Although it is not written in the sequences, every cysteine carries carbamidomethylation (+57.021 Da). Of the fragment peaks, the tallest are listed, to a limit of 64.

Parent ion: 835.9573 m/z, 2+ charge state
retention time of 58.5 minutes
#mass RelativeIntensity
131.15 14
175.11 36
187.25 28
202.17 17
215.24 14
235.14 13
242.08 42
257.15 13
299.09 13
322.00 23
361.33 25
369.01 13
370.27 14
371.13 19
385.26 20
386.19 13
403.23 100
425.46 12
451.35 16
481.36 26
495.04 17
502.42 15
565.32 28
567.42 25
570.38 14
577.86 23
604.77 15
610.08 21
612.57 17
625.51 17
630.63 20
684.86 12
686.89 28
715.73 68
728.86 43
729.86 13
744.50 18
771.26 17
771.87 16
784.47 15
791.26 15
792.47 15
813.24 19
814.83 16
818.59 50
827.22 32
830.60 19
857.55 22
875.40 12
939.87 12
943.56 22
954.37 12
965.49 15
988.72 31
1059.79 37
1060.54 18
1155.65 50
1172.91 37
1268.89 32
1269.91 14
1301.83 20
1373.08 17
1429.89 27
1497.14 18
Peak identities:
| m/z | ion |
|---|---|
| 175.11 | y1 +R |
| 403.23 | y3 +PM |
| 502.42 | y4 +V |
| 630.63 | y5 +K |
| 744.50 | y6 +N |
| 857.55 | y7 +I |
| 988.72 | y8 +M |
| 495.04 | y8++ |
| 1059.79 | y9 +A |
| 1172.91 | y10 +I |
| 1301.83 | y11 +E |
| 1373.08 | y12 +A |
| 686.89 | y12++ |
| 1429.89 | y13 +G |
| 715.73 | y13++ |
| 242.08 | b2 +LQ |
| 299.09 | b3 +G |
| 370.27 | b4 +A |
| 1268.89 | b12 |
| 385.26 | y3-H2O |
| 481.36 | b5-H2O |
| 612.57 | b6 or y5-H2O |
| 827.22 | precursor-H2O++ |
| 1269.91 | b12 M+1 |
Interpretation: LQGAEIAMINKVPMR (almost certain)
Molecular formula: C72H127N21O20S2
Monoisotopic mass: 1669.9008 Da
Precursor error: -0.4 ppm
Intensity explained: 48%
Cleavages seen: 12 of 14
Precursor neutral mass: 1669.900 Da

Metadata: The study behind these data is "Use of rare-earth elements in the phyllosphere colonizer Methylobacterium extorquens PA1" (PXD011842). Sampled organism(s): Methylorubrum extorquens PA1. Sample details: strain: PA1; material: bacterial cells. The protein sample was treated with trypsin for digestion. MS/MS on Orbitrap Fusion, fragmentation by HCD. Low-resolution MS/MS; allow 0.5 m/z on fragment masses.